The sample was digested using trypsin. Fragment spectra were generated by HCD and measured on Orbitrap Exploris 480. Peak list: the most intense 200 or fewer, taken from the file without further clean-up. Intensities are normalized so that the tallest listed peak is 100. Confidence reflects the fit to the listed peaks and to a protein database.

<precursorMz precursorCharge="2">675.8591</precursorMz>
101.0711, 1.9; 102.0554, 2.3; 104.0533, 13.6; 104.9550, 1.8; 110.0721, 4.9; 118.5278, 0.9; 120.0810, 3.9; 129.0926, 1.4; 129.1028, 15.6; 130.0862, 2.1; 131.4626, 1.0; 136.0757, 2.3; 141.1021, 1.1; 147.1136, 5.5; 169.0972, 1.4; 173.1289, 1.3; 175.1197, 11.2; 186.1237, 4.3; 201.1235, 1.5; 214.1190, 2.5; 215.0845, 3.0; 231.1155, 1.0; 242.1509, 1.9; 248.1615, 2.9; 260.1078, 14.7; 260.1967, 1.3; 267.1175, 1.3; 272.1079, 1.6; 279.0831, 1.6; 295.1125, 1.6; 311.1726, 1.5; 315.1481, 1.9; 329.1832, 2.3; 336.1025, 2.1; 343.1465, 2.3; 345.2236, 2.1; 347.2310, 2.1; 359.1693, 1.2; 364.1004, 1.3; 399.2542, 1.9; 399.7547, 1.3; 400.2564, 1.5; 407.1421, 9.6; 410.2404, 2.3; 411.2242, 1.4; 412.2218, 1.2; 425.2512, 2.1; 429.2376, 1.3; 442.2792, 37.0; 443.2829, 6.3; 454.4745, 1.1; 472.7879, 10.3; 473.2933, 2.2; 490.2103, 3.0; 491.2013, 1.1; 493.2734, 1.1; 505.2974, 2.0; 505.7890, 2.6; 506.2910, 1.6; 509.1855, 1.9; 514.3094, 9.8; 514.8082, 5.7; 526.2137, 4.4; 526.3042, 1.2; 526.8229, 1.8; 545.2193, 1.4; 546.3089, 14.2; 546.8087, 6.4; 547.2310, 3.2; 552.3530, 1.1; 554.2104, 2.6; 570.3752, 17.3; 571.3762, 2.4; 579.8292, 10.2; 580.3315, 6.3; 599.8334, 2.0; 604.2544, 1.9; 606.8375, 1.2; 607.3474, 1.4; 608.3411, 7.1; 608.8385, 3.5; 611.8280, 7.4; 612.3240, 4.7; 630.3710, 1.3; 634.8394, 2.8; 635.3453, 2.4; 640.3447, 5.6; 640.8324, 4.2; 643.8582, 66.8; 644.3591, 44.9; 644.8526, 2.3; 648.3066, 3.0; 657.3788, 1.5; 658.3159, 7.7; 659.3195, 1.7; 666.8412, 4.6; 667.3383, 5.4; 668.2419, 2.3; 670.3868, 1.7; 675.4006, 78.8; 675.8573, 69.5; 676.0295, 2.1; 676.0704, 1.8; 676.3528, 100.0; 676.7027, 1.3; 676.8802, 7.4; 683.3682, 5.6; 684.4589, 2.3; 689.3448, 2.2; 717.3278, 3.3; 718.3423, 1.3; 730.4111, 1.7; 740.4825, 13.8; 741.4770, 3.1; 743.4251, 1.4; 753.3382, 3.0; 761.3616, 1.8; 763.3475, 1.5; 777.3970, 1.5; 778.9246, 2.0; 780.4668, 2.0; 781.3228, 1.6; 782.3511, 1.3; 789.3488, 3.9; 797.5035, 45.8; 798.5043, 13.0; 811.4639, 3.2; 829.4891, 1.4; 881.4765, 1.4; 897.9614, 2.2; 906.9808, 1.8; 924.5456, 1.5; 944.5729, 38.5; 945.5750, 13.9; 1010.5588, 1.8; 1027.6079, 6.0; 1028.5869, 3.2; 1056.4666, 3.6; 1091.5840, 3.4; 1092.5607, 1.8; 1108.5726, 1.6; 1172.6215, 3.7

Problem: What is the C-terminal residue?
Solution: R, that is, arginine.

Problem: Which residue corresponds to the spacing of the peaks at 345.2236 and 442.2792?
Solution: Gap: 97.0556 | Match: proline (P) | Residue mass: 97.0528

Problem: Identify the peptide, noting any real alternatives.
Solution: AGMM[Oxidation]FGGIKPGLR
Chance of being right: 99%

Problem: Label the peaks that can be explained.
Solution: 175.1197 = y1 +R; 345.2236 = y3 +GL; 442.2792 = y4 +P; 570.3752 = y5 +K; 740.4825 = y7 +GI; 797.5035 = y8 +G; 399.2542 = y8++; 944.5729 = y9 +F; 472.7879 = y9++; 546.3089 = y10++ +M[Oxidation]; 611.8280 = y11++ +M; 640.3447 = y12++ +G; 260.1078 = b3 +AGM; 407.1421 = b4 +M[Oxidation]; 554.2104 = b5 +F; 425.2512 = y4-NH3; 780.4668 = y8-NH3; 1027.6079 = y10-CH4SO; 514.3094 = y10-CH4SO++; 579.8292 = y11-CH4SO++; 608.3411 = y12-CH4SO++; 343.1465 = b4-CH4SO; 490.2103 = b5-CH4SO; 604.2544 = b7-CH4SO; 101.0711 = a2; 526.2137 = a5; 643.8582 = p-CH4SO++; 666.8412 = p-H2O++; 667.3383 = p-NH3++; 675.8573 = p++; 267.1175 = internal M[Oxidation]F-CO; 279.0831 = internal MM[Oxidation]; 295.1125 = internal M[Oxidation]F; 104.0533 = imm(M); 120.0810 = imm(F); 399.7547 = y8++ 13C; 443.2829 = y4 13C; 473.2933 = y9++ 13C; 514.8082 = y10-CH4SO++ 13C; 546.8087 = y10++ 13C; 571.3762 = y5 13C; 580.3315 = y11-CH4SO++ 13C; 608.8385 = y12-CH4SO++ 13C; 612.3240 = y11++ 13C; 644.3591 = p-CH4SO++ 13C; 676.3528 = p++ 13C; 798.5043 = y8 13C; 945.5750 = y9 13C

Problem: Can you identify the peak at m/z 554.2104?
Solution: m/z 554.2104 is labelled b5, which refers to the first 5 residues (AGMMF), charge 1+.

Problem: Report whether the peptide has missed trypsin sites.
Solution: No missed sites.

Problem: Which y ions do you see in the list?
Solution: y1, y3, y4, y5, y7, y8, y9, y10, y11 and y12.

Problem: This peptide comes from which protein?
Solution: CO-methylating acetyl-CoA synthase (cdhC, A0A6N7IV95, Desulfofundulus thermobenzoicus), residues 223 to 235 (not unique: other genes encoding it, 2).